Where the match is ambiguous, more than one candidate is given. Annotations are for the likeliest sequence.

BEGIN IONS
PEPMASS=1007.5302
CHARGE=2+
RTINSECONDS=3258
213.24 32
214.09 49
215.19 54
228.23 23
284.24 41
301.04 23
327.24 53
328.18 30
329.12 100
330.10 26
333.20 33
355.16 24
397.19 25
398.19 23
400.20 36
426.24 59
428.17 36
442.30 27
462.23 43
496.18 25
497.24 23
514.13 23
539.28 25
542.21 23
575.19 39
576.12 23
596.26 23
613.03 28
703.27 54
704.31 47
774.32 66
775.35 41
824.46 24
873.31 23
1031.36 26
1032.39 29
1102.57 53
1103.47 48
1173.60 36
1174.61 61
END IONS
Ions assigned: 215.19: b2, 301.04: a3, 329.12: b3, 333.20: y3, 400.20: a4, 428.17: b4, 462.23: y4, 514.13: a5, 542.21: b5, 575.19: y5, 596.26: b6-NH3, 613.03: b6, 703.27: y7, 774.32: y8, 775.35: y8 iso1, 824.46: b8-NH3, 873.31: y9, 1031.36: y11, 1102.57: y12, 1173.60: y13
Possible peptides:
1) TLNVNADLAASAVAGALEADK: 0.99
Modifications: none | Formula: C85H144N24O32 | Calculated mass: 2013.0378 Da | Precursor error: +4.0 ppm | Bond coverage: 14 of 20 | Measured neutral mass: 2013.046 Da | Order not shown by the fragments: T1-L2, D7-L8, S11-A12, G15-A16, A19-K21

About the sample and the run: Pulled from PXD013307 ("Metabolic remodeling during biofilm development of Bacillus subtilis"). Organism of origin: Bacillus subtilis subsp. subtilis NCIB 3610 = ATCC 6051 = DSM 10. The sample: strain: NCIB 3610; material: pellicle biofilm cells; time: 28 h. The protein sample was treated with trypsin for digestion. Fragmentation method: HCD. The fragment scans are low resolution (about ±0.5 m/z).